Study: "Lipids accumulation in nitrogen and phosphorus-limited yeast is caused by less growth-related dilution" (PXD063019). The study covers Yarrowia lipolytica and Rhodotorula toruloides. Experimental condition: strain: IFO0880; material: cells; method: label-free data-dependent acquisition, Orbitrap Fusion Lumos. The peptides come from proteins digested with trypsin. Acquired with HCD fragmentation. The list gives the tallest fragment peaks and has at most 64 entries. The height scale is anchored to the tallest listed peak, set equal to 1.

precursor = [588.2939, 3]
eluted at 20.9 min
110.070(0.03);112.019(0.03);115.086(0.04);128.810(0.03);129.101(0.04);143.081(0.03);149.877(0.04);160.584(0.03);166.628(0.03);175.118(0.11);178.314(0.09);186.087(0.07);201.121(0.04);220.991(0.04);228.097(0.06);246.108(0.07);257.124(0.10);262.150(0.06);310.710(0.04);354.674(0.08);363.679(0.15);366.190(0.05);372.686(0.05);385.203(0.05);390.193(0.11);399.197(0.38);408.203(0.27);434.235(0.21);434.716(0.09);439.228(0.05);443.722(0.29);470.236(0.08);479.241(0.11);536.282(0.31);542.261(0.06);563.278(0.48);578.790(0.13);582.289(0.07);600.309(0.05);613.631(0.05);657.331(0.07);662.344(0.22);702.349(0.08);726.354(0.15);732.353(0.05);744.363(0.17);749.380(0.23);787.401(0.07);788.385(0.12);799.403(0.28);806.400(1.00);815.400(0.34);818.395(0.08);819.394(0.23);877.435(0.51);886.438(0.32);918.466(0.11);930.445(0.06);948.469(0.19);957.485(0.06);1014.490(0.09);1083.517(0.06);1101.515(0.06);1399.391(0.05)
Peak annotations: y1 (175.12); y2 (262.15); y4 (434.24); y5 (563.28); y6 (662.34); y7 (749.38); y8 (806.40); y9 (877.44); y10 (948.47); y13^2 (582.29); b6 (600.31); b7 (657.33); b8 (744.36); b8^2 (372.69); b9 (815.40); b9^2 (408.20); b10 (886.44); b10^2 (443.72); b11^2 (479.24); b12 (1014.49); y7-17 (732.35); y7-18^2 (366.19); y8-18 (788.39); b8-18 (726.35); b8-18^2 (363.68); b9-18^2 (399.20); b10-18^2 (434.72); b11-18^2 (470.24); b13-18 (1083.52); b13-18^2 (542.26); a9 (787.40); int. AA-28 (115.09); int. AA (143.08); int. TGS-18 (228.10); int. TGS (246.11)
Call: SRSPATGSAAAGSVEATSR (99%)
Modifications: none
Theoretical neutral mass: 1761.8606 Da
Precursor error: -0.4 ppm
Intensity explained: 72%
Protein: BY PROTMAP: gi|647403466|emb|CDR49580.1| RHTO0S28e00892g1_1 [Rhodosporidium toruloides] (FGENESH: predicted gene_5.225, A0A0K3CAR3)
Protein's organism: Rhodotorula toruloides
Neutral mass: 1761.860 Da
Order not fixed by the main ion series: S1-T6, A16-T17